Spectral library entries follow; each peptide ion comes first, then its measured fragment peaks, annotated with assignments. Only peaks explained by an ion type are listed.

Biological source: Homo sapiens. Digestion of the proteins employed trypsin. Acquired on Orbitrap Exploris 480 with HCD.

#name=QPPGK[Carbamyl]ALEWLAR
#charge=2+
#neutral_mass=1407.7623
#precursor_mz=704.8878
Peak m/z	Int.	Ion
155.08	67	int PG
159.09	112	Imm-W
175.12	180	y1
198.12	107	a2
208.11	539	b2-H2O
209.09	183	b2-NH3
226.12	105	b2
246.16	120	y2
326.18	66	int PGK[Carbamyl]
359.24	104	y3
363.17	54	b4-NH3
380.19	67	b4
534.26	91	b5-NH3
545.32	200	y4
583.82	307	y10-NH3++
592.33	217	y10++
605.31	63	b6-NH3
640.86	139	y11++
674.37	1000	y5
695.88	879	parent-H2O++
787.44	336	y6
858.48	692	y7
1069.57	77	y9-NH3
1086.60	69	y9
1166.63	265	y10-NH3
1183.66	526	y10
$$$$
Probability correct: 0.90